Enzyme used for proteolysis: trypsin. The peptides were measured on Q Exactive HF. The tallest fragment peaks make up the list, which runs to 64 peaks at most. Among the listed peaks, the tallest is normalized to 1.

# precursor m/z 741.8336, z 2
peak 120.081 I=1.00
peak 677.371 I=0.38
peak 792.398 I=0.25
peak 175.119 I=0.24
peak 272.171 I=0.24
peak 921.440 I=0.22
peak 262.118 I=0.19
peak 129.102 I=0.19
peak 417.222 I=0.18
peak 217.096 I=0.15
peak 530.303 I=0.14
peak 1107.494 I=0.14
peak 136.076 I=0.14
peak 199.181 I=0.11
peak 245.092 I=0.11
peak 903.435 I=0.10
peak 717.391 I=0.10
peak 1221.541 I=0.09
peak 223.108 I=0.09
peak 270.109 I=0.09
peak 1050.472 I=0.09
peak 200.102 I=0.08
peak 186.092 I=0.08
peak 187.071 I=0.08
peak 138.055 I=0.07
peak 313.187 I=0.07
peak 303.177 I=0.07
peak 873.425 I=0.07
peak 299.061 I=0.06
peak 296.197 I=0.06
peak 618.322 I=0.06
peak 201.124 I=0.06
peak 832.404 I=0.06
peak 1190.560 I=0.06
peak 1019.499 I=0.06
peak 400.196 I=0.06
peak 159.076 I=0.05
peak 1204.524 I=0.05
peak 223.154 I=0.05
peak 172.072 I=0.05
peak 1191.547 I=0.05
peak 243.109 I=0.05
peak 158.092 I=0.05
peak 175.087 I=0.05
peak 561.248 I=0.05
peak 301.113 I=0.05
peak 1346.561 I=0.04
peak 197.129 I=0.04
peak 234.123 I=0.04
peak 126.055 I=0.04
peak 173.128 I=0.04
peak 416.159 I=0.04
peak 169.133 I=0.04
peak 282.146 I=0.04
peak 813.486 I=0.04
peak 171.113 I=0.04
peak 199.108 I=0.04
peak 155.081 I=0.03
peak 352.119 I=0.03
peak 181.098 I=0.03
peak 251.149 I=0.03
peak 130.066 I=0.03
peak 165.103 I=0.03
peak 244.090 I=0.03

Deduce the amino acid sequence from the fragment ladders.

For precursor m/z 741.8336 and charge 2+: neutral mass 1481.653 Da.

y ladder from the C-terminus, baseline water + proton = 19.018:
y1 175.119: +156.101 = R
y 303.177: +128.058 = a gap that could be Q, or A + G
y 417.222: +114.045 = N
y 530.303: +113.081 = L/I
y 677.371: +147.068 = F
y 792.398: +115.027 = D
y 921.440: +129.042 = E
y 1050.472: +129.032 = E
y 1107.494: +57.022 = G
y 1221.541: +114.047 = N
The whole peptide (MH+) lies 261.12 above the last y ion, matching a gap that could be F + N

These steps get as far as <gap 261.12>NGEEDFLN<gap 128.058>R, leaving the gaps open. Mass does not tell L from I, so L stands for either.

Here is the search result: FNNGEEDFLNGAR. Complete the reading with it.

261.12 = FN (calculated 261.111)
128.058 = GA (calculated 128.059)
Its calculated mass is 1481.654 Da, and the precursor gives 1481.653.

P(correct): 0.99
Peak assignments:
  175.119 y1
  303.177 y3
  417.222 y4
  530.303 y5
  677.371 y6
  792.398 y7
  921.440 y8
  1050.472 y9
  1107.494 y10
  1221.541 y11
  262.118 b2
  158.092 y1-NH3
  400.196 y4-NH3
  903.435 y8-H2O
  1204.524 y11-NH3
  245.092 b2-NH3
  416.159 b4-NH3
  234.123 a2
  159.076 int. GE-CO
  172.072 int. NG
  187.071 int. GE
  243.109 int. NGA
  301.113 int. NGE
  120.081 imm F